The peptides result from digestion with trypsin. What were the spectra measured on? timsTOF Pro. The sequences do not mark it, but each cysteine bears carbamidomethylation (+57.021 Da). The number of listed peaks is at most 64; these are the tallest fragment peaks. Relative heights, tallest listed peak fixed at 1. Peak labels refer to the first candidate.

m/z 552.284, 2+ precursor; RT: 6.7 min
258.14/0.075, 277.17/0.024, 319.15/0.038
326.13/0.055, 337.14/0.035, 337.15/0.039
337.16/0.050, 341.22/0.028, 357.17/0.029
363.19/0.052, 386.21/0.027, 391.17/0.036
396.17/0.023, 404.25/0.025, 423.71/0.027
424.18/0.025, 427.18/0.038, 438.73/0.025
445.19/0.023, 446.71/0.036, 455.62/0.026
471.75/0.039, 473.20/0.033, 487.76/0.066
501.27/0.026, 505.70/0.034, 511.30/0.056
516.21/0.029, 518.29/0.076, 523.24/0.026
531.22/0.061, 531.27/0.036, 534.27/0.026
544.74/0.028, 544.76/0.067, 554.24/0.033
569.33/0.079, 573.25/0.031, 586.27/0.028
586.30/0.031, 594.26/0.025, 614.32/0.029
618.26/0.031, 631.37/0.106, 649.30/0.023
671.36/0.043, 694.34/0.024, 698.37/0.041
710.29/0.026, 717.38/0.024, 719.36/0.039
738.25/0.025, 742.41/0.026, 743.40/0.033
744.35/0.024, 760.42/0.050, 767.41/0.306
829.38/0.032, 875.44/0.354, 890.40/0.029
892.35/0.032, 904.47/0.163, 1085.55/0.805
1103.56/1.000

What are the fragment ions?
404.25: y(3); 518.29: y(4); 631.37: y(5); 760.42: y(6); 875.44: y(7); 487.76: y(8)++; 586.27: b(5); 501.27: y(4)-NH3; 742.41: y(6)-H2O; 743.40: y(6)-NH3; 326.13: b(3)-H2O; 1103.56: p

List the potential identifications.
  EVDEINEKK	99%

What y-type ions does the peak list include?
y3, y4, y5, y6, y7 and y8.